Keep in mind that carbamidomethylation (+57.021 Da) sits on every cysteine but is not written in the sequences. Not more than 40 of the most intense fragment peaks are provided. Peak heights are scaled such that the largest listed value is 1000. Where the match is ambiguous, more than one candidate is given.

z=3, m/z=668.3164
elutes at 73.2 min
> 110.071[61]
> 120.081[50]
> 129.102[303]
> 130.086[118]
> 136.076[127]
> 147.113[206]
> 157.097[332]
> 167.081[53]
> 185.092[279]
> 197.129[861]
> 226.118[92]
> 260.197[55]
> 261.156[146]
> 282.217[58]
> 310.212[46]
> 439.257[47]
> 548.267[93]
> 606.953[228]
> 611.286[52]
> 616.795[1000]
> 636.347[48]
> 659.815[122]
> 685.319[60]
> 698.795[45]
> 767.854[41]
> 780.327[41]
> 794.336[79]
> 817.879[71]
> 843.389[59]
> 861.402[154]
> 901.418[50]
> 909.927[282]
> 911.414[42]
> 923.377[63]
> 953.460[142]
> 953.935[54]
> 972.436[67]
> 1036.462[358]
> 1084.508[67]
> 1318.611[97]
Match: PSPSTTNPHMNQSSNYLK
How sure: near certain, 99%
Calculated monoisotopic mass: 2001.9214 Da | Matched intensity: 46% | From protein: Ligand-dependent nuclear receptor-interacting factor 1 (LRIF1, Q5T3J3) | Location: 450-467 | Taxon: Homo sapiens | Residues whose order the peaks leave open: P1-S2, T5-N7, N11-Y16
Assigned peaks: 147.113: y1, 260.197: y2, 953.460: y8, 1084.508: y9, 611.286: y10^2, 1318.611: y11, 659.815: y11^2, 817.879: y14^2, 861.402: y15^2, 909.927: y16^2, 606.953: y16^3, 185.092: b2, 685.319: b7, 129.102: y1-18, 130.086: y1-17, 167.081: b2-18, 901.418: b9-18, 157.097: a2, 110.071: imm H, 136.076: imm Y

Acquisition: Origin (species): Homo sapiens. Sample conditions: material: cell line; strain: SKOV3IP1. Cleavage enzyme: trypsin. Fragmentation | HCD.